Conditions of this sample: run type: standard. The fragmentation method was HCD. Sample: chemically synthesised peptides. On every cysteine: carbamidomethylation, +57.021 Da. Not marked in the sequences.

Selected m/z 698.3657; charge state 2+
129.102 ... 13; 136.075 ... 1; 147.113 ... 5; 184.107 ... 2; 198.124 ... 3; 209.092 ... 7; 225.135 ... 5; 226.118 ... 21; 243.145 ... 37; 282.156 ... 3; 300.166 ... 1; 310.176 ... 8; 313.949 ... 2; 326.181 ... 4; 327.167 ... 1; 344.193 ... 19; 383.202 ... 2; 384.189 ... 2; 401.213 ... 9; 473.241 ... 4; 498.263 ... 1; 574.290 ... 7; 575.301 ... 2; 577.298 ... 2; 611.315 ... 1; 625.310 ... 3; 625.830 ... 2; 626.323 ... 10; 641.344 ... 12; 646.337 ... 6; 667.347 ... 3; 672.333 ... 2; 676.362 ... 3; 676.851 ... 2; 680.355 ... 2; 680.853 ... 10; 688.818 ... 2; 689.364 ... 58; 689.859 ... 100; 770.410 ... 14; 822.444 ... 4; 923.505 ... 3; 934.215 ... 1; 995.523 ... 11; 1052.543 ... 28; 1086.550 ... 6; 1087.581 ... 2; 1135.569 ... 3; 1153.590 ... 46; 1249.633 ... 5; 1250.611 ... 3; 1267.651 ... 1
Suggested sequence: NKTGPQPVTYYK, probability 0.99
Mass error: -1.8 ppm; Matched intensity: 88%; Bond coverage: 10 of 11; Precursor neutral mass: 1394.717 Da; Order not fixed by the main ion series: P7-V8
Marked peaks: 689.859 (parent-NH3(2+)) | 689.364 (parent-H2O(2+)) | 1153.590 (y10) | 243.145 (b2) | 1052.543 (y9) | 226.118 (b2-NH3) | 344.193 (b3) | 770.410 (y6) | 129.102 (y1-H2O) | 641.344 (y11(2+)) | 995.523 (y8) | 626.323 (b6) | 401.213 (b4) | 310.176 (y2) | 574.290 (y4) | 1086.550 (b10) | 225.135 (b2-H2O) | 147.113 (y1) | 1249.633 (b11) | 473.241 (y3) | 822.444 (b8) | 326.181 (b3-H2O) | 625.310 (b11(2+)) | 1135.569 (y10-H2O) | 923.505 (b9) | 577.298 (y10(2+)) | 383.202 (b4-H2O) | 384.189 (b4-NH3) | 327.167 (b3-NH3) | 136.075 (immonium Y) | 498.263 (b5)